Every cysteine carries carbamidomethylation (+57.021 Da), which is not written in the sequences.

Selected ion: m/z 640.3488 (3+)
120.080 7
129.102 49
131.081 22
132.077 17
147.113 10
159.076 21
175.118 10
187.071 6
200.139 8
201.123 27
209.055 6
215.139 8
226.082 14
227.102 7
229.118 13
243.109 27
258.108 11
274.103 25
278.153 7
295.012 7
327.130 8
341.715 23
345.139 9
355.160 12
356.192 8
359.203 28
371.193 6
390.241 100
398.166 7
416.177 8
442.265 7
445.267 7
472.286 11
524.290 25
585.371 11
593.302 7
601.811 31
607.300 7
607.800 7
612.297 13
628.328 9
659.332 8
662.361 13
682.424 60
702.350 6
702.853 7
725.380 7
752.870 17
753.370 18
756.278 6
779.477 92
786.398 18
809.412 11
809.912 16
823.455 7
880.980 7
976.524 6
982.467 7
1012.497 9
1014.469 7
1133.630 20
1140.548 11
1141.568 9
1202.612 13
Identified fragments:
m/z 175.118: y1
m/z 359.203: y3
m/z 472.286: y4
m/z 585.371: y5
m/z 682.424: y6
m/z 341.715: y6^2+
m/z 779.477: y7
m/z 390.241: y7^2+
m/z 1133.630: y10
m/z 880.980: y16^2+
m/z 159.076: b2
m/z 274.103: b3
m/z 345.139: b4
m/z 416.177: b5
m/z 786.398: b8
m/z 1012.497: b10
m/z 1140.548: b11
m/z 445.267: y8-H2O^2+
m/z 327.130: b4-H2O
m/z 398.166: b5-H2O
m/z 131.081: a2
m/z 187.071: AD internal
m/z 227.102: EP internal
m/z 258.108: EQ internal
m/z 355.160: PEQ internal
m/z 371.193: DAAL internal
m/z 442.265: ALKE internal
Top hit: SADAALKEPEQPPLIPSR
Reliability: 90%
Taxon: Homo sapiens | Order not shown by the fragments: S1-A2, L6-E8, P9-E10, P16-S17

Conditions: Taxon: Homo sapiens. Acquired with HCD fragmentation.